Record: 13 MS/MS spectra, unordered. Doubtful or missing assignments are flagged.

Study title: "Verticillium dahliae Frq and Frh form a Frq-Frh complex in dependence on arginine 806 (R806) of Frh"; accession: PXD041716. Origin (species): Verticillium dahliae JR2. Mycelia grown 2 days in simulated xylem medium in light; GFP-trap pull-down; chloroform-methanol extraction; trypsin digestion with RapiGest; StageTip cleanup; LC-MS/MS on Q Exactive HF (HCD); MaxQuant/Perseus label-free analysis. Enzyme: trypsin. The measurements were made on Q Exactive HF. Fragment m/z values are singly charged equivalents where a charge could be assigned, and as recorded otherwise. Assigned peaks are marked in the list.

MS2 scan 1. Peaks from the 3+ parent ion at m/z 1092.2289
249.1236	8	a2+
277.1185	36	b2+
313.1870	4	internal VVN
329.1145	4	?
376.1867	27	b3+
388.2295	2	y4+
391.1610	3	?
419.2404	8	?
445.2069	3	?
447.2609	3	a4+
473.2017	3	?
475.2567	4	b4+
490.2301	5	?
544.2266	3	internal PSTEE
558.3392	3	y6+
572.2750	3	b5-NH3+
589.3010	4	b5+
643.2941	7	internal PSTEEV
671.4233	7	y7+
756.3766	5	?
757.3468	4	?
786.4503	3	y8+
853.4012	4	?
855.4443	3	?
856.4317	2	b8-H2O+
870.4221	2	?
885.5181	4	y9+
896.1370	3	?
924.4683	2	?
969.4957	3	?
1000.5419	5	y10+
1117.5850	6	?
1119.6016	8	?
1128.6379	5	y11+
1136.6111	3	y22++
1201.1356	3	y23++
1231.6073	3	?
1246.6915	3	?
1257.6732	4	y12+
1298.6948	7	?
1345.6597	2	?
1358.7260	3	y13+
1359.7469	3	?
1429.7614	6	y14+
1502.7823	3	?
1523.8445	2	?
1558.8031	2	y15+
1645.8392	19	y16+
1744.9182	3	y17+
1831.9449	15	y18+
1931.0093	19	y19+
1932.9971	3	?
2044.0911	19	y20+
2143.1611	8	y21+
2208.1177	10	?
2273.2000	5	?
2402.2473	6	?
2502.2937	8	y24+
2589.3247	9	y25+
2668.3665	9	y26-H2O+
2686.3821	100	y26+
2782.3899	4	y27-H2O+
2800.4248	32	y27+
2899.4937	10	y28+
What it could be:
  FEVVNPSTEEVIVSVSEATEKDVDIAVAAAR: 0.99
Modified residues: none | Precursor neutral mass: 3273.665 Da

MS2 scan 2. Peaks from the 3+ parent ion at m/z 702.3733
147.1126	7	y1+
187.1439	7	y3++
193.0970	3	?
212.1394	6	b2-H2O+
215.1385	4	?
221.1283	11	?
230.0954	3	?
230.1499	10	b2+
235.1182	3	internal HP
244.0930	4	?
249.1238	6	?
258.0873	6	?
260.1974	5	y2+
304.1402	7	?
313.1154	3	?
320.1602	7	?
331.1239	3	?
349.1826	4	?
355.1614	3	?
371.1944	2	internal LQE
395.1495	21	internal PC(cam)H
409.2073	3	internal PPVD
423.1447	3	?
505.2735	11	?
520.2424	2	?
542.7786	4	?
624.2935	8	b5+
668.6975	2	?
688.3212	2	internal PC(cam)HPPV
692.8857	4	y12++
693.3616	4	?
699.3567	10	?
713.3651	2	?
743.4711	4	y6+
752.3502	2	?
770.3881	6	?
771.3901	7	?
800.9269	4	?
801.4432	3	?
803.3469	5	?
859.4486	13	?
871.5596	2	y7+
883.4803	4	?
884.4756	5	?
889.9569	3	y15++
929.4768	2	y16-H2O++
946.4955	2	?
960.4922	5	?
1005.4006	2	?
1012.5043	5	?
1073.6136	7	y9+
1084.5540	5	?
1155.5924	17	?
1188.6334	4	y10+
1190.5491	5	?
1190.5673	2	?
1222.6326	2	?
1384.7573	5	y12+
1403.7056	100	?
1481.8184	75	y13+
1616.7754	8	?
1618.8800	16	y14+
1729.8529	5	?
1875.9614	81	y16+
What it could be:
  TKPC(cam)HPPVDSDKLQELIK: 0.99
Modified residues: carbamidomethylation on C4 | Precursor neutral mass: 2104.098 Da

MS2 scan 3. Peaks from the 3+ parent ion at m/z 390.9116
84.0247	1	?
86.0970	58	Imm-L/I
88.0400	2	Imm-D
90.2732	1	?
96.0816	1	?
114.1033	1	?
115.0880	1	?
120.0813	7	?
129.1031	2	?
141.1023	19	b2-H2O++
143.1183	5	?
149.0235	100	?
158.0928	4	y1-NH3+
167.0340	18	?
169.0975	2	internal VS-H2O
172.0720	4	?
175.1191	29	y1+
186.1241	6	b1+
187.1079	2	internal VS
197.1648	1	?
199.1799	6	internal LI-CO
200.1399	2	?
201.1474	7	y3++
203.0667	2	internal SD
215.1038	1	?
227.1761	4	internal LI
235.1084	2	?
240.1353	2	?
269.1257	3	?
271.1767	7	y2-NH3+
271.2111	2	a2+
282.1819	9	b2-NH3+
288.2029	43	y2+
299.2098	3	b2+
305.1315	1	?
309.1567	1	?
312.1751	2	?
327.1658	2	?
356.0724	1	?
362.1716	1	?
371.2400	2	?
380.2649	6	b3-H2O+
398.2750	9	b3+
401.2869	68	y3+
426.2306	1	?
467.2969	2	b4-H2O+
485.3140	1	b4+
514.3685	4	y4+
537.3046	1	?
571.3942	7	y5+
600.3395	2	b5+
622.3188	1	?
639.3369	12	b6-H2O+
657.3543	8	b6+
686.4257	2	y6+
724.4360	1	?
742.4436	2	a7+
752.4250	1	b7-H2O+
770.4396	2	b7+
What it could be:
  (cam)-KLVSDGLIIR: 0.80
  K(cam)LVSDGLIIR: 0.05
Localization is not certain.
Precursor neutral mass: 1169.713 Da

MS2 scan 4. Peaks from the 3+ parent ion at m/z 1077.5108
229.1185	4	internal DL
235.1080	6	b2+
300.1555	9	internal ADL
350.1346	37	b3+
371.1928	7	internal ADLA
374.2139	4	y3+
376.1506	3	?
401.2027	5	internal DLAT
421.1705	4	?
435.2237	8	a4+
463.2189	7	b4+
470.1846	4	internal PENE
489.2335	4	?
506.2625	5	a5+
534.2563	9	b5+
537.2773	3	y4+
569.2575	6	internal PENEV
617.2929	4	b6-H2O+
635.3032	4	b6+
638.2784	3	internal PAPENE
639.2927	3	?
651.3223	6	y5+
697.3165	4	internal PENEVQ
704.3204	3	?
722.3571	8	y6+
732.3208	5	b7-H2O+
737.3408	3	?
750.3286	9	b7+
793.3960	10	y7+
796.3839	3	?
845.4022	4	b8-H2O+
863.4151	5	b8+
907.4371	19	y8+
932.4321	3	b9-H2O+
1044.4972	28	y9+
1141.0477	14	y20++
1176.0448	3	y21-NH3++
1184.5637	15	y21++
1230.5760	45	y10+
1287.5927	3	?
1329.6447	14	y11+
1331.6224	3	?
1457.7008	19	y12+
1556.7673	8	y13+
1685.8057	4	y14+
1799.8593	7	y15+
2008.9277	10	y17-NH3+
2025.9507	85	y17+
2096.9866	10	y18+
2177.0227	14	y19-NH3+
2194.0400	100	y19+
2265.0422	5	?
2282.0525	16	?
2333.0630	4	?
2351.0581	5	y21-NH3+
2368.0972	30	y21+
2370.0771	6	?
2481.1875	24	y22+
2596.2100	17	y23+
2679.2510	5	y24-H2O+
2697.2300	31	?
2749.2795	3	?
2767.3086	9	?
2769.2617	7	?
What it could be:
  YADLATDLSSPAPENEVQVWHNAANYQAR: 0.99
Modified residues: none | Precursor neutral mass: 3229.511 Da

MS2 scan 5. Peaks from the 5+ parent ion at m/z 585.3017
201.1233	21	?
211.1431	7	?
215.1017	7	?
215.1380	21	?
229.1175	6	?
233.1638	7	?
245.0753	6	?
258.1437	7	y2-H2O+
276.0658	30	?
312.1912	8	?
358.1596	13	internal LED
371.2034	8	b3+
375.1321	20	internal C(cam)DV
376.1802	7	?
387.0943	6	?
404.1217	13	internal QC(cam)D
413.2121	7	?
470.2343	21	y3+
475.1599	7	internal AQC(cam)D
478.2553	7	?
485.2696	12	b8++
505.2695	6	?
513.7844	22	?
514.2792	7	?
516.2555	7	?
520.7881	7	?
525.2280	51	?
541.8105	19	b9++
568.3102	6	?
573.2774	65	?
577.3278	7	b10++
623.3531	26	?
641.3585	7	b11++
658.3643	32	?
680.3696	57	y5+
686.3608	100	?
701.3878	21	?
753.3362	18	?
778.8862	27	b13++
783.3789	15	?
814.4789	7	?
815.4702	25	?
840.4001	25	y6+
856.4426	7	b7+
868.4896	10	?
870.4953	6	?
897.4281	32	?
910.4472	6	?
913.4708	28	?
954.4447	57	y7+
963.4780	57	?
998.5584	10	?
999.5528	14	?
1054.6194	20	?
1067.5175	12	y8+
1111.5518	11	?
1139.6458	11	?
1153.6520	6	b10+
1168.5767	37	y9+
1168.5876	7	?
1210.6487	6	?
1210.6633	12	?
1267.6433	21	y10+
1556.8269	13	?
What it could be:
  RVDKLEDLLAQC(cam)DVVTINC(cam)PLH(cam)EK: 0.75
  none of these: 0.25
Precursor neutral mass: 2921.472 Da

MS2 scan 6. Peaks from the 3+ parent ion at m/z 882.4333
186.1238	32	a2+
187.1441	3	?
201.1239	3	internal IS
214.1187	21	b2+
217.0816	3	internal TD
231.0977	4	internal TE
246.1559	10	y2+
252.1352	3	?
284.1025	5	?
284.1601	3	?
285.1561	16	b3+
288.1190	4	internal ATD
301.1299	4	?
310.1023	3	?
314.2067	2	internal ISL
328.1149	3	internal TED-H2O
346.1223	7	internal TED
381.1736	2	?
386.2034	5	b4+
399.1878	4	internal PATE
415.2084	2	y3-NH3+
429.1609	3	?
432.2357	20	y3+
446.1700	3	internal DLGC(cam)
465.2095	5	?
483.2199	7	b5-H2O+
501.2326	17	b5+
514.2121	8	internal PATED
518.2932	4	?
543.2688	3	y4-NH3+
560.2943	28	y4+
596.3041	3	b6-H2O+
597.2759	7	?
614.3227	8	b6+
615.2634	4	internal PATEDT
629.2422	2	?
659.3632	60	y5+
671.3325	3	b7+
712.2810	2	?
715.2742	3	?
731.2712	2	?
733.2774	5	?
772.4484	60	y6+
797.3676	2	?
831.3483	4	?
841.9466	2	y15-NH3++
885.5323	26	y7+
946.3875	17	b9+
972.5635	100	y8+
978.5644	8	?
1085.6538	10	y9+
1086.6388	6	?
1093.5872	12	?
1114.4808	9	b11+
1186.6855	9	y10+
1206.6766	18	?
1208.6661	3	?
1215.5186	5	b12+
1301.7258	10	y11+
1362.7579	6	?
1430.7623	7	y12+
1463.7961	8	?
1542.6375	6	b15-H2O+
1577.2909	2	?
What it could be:
  (cam)-GVATDLGC(cam)DPATEDTISLIVQWAR: 0.75
  none of these: 0.25
Precursor neutral mass: 2644.278 Da

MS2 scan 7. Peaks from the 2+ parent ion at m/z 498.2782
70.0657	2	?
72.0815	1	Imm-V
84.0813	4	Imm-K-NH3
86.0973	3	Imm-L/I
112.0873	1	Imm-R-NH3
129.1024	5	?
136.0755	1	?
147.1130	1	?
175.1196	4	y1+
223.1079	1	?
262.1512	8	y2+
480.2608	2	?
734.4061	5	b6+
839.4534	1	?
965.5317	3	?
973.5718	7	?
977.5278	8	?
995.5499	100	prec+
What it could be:
  KIEVLESR + a sodium ion in place of a proton (+21.982 Da) (site open): 0.40
  none of these: 0.60
Precursor neutral mass: 994.542 Da

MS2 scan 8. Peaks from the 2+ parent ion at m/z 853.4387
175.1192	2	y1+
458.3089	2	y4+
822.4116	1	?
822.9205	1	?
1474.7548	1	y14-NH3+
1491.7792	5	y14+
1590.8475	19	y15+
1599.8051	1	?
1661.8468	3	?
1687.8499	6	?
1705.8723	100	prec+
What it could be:
  DVPGLLGTTENELGIR with a sodium ion in place of a proton (+21.982 Da) (unlocalised): 0.40
  none of these: 0.60
Precursor neutral mass: 1704.863 Da

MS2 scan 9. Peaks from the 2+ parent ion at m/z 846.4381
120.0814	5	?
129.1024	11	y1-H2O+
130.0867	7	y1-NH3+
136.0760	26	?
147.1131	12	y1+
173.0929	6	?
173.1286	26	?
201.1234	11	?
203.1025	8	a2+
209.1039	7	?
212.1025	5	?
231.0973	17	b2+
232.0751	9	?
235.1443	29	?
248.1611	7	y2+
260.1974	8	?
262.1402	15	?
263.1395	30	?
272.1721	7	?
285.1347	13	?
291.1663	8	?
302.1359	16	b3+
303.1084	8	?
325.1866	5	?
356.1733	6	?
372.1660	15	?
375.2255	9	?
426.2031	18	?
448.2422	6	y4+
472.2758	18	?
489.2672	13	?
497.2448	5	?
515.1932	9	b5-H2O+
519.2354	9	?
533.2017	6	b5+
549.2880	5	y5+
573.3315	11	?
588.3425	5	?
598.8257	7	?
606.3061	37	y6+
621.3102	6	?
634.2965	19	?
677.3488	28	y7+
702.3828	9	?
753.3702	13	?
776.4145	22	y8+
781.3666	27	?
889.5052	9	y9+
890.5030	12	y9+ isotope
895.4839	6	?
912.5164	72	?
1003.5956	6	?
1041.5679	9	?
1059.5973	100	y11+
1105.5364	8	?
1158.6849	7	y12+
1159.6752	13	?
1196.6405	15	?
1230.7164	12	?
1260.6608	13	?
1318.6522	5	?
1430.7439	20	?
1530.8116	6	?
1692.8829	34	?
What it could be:
  TEAC(cam)AVGLLVAGTAETK picked at isotope +1: 0.99
Modified residues: carbamidomethylation on C4 | Precursor neutral mass: 1690.862 Da (M+1 peak)

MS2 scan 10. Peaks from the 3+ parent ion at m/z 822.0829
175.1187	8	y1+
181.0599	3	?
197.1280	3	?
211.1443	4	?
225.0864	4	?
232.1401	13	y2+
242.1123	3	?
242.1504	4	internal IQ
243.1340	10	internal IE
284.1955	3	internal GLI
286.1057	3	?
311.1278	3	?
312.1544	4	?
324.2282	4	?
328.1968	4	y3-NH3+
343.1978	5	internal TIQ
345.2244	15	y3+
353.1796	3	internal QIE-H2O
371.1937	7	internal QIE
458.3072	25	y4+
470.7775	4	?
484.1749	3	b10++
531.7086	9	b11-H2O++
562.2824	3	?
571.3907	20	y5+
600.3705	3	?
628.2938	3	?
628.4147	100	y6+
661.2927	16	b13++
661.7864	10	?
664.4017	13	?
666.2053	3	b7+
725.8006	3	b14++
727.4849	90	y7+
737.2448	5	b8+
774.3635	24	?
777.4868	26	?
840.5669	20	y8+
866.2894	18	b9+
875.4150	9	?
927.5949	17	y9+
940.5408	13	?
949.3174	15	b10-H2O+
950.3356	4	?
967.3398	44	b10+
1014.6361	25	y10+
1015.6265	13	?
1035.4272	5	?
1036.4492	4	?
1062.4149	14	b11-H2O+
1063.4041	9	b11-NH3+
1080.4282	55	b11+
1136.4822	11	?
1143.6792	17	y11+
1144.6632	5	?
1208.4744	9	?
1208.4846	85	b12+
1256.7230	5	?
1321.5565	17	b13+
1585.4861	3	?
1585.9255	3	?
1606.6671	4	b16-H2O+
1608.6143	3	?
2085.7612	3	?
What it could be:
  SN(-nh3)GGDDHAETIQIESSLVGLIIGR: 0.65
  none of these: 0.35
Precursor neutral mass: 2463.227 Da

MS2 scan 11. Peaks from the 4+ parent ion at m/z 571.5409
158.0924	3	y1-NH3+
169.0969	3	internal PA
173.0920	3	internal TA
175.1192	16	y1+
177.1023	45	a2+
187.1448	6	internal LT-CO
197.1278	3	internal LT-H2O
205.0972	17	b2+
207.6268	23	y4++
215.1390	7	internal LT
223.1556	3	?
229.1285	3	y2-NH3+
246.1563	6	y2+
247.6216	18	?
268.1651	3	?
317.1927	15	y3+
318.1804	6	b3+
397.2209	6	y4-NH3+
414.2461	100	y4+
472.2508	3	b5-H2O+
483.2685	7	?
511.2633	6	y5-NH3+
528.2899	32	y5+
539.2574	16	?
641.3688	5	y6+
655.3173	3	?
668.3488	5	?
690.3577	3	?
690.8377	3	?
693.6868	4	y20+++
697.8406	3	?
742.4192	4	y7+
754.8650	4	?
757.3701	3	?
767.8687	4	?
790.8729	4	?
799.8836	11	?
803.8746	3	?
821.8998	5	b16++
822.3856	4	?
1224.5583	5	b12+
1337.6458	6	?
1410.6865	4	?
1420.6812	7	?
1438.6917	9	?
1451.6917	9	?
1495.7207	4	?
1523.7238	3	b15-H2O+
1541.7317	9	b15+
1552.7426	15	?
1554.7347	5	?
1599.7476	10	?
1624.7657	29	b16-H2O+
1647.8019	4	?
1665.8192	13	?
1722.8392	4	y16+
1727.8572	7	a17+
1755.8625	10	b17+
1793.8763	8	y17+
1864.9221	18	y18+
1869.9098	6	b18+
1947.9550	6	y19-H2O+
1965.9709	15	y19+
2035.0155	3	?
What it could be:
  GFLTAADLDKPGFGLTLNPAAR, carrying a calcium ion in place of two protons (+37.947 Da) at an undetermined site: 0.90
Precursor neutral mass: 2282.134 Da

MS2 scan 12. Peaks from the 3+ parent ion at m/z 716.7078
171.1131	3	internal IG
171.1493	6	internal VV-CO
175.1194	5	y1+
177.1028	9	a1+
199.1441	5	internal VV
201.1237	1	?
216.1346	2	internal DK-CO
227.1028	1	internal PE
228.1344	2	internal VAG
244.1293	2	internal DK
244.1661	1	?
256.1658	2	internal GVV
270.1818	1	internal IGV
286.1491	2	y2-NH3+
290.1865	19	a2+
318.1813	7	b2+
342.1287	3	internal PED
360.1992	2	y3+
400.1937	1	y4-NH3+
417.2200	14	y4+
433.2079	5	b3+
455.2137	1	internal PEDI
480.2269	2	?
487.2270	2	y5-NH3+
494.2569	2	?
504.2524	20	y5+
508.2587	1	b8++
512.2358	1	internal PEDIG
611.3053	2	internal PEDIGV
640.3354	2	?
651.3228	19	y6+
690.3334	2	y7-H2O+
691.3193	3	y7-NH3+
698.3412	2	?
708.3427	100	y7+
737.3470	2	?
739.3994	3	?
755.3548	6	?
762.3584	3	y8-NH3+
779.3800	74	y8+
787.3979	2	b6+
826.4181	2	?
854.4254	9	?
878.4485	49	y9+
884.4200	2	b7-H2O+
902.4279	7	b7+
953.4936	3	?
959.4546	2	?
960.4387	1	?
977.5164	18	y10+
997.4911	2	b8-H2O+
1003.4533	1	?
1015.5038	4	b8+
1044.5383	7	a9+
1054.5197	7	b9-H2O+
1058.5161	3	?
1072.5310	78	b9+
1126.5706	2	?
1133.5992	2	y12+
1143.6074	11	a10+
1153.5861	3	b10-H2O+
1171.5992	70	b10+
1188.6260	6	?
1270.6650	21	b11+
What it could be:
  (cam)-FLDKPEDIGVVVAGFSGGQR: 0.65
  none of these: 0.35
Precursor neutral mass: 2147.102 Da

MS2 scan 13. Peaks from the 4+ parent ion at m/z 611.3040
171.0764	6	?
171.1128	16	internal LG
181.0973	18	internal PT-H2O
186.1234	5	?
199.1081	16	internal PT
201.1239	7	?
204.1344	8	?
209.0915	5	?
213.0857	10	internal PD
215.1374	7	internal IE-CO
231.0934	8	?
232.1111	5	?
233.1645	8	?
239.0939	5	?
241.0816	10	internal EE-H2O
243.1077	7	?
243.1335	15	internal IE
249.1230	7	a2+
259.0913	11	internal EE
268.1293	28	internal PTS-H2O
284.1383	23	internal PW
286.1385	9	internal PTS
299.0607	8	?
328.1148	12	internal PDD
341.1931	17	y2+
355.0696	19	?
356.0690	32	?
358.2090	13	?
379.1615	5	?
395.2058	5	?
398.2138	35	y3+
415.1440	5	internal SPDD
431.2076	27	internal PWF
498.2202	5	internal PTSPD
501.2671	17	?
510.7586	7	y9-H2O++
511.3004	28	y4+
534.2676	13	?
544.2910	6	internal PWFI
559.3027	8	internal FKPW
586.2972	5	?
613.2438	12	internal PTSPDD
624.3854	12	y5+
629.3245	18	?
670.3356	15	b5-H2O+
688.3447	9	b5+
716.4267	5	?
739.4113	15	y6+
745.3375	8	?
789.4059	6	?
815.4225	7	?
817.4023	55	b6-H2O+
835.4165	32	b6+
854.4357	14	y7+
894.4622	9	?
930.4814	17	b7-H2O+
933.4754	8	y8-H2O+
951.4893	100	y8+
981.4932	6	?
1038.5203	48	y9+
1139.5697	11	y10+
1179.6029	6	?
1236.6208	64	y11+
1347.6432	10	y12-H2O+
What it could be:
  EFKPWFIEEPTSPDDILGH(cam)K: 0.55
  EFKPWFIEEPTSPDDILGHK(cam): 0.15
  none of these: 0.30
Localization is not certain.
Precursor neutral mass: 2441.187 Da